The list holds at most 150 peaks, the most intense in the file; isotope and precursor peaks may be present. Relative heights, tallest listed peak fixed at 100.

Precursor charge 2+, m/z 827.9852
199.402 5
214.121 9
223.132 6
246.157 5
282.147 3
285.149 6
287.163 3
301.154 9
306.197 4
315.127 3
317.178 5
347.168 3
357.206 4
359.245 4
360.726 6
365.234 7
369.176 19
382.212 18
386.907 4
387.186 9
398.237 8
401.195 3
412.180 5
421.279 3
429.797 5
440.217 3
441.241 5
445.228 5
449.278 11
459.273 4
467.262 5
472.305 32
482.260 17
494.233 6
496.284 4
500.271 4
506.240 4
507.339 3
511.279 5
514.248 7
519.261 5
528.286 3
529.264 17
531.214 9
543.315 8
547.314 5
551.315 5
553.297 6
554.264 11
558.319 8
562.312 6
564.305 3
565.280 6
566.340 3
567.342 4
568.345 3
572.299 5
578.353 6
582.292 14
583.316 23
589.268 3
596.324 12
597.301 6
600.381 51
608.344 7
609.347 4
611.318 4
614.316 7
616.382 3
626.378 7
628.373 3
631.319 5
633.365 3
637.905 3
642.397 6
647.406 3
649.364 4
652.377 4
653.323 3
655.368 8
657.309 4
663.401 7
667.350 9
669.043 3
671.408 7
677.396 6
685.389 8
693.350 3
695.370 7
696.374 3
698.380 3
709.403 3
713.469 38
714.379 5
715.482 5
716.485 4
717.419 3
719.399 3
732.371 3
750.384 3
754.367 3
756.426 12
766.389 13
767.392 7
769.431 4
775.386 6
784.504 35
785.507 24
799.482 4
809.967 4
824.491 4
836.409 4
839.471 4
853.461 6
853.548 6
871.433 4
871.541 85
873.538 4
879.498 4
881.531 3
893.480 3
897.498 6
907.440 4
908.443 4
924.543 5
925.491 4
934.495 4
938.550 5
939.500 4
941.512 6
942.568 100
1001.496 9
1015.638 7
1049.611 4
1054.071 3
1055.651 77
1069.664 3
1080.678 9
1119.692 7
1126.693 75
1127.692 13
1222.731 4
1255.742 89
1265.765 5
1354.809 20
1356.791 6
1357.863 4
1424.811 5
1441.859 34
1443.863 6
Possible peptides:
  NVSVEALASALQLLAR | very likely
PTMs: none
Elemental formula: C72H127N21O23
Error: +8.7 ppm
Bond coverage: 12 of 15
Protein: Apolipoprotein F (APOF, Q13790)
Organism: Homo sapiens
Neutral mass: 1653.956 Da
Labelled peaks: 214.121 (b2), 246.157 (y2), 301.154 (b3), 359.245 (y3), 382.212 (b4-18), 387.186 (int SVEA), 529.264 (b5), 582.292 (b6-18), 600.381 (y5), 628.373 (y12^2), 695.370 (b7-18), 696.374 (b7-18+i), 713.469 (y6), 784.504 (y7), 785.507 (y7+i), 853.461 (b9-18), 871.541 (y8), 942.568 (y9), 1055.651 (y10), 1126.693 (y11), 1127.692 (y11+i), 1255.742 (y12), 1354.809 (y13), 1424.811 (y14-17), 1441.859 (y14)

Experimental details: Source species: Homo sapiens. The peptides result from digestion with trypsin. Instrument: maXis.